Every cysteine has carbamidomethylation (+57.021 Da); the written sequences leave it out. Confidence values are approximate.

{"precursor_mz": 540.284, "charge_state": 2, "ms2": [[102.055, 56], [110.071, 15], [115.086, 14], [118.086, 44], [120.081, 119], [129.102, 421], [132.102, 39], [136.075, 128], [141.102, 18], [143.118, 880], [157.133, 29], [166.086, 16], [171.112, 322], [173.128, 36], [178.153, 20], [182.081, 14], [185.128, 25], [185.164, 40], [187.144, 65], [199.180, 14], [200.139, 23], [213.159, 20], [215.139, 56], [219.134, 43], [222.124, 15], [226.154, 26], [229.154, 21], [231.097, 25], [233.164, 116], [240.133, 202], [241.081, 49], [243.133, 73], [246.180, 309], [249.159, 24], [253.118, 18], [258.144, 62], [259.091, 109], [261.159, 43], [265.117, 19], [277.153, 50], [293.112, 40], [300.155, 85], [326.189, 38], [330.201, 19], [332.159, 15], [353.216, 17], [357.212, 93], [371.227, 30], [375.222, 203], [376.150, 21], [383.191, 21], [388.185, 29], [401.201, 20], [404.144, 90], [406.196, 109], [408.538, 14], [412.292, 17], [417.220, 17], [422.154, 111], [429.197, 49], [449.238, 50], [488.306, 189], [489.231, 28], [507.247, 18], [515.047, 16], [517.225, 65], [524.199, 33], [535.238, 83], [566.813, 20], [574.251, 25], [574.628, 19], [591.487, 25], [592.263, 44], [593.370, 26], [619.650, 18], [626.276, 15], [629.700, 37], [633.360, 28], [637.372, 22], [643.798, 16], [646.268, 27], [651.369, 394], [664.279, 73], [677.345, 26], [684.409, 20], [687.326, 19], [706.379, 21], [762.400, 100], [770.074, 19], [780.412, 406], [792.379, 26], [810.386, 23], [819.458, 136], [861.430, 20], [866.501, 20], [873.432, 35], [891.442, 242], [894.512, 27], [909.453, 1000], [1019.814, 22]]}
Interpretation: GLEEYLEKV
Assignment confidence: almost certain
PTMs: none
Formula: C49H78N10O17
Calculated mass: 1078.5546 Da
Explained intensity: 73%
Bonds covered: 7 of 8
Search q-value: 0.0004
Protein match: Sorting nexin-27 (SNX27, Q96L92)
Residues: 238-246
Measured neutral mass: 1078.553 Da
Order not fixed by the main ion series: G1-L2
What each peak is: 102.06 E immonium, 118.09 y(1), 136.08 Y immonium, 143.12 a(2), 171.11 b(2), 215.14 internal LE-CO, 229.15 y(2)-NH3, 231.10 internal EE-CO, 240.13 internal EK-H2O, 241.08 internal EE-H2O, 243.13 internal LE, 246.18 y(2), 249.16 internal YL-CO, 258.14 internal EK, 259.09 internal EE, 265.12 internal EY-CO, 277.15 internal YL, 293.11 internal EY, 300.16 b(3), 326.19 y(5)^2+, 353.22 internal LEK-H2O, 357.21 y(3)-H2O, 371.23 internal LEK, 375.22 y(3), 388.19 internal EYL-H2O, 401.20 a(4), 404.14 internal EEY-H2O, 406.20 internal EYL, 422.15 internal EEY, 429.20 b(4), 488.31 y(4), 535.24 internal LEEY, 574.25 b(5)-H2O, 592.26 b(5), 633.36 y(5)-H2O, 651.37 y(5), 687.33 b(6)-H2O, 762.40 y(6)-H2O, 780.41 y(6), 891.44 y(7)-H2O, 909.45 y(7)

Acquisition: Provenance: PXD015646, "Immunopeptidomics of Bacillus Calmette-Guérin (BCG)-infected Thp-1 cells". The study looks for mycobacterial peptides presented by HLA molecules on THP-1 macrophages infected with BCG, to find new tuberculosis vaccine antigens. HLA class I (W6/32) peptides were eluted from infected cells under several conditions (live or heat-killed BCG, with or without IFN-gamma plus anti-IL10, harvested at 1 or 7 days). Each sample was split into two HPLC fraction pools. Conditions of this sample: organism: Homo sapiens infected with Mycobacterium bovis BCG; strain: THP-1; material: macrophage-like cells (PMA-differentiated); treatment: infection with BCG-GFP; extract: HLA class I-bound peptides (W6/32 immunoprecipitation); fraction: pooled odd HPLC fractions. The peptides were analyzed without enzymatic digestion. The peptides were measured on Orbitrap Fusion Lumos.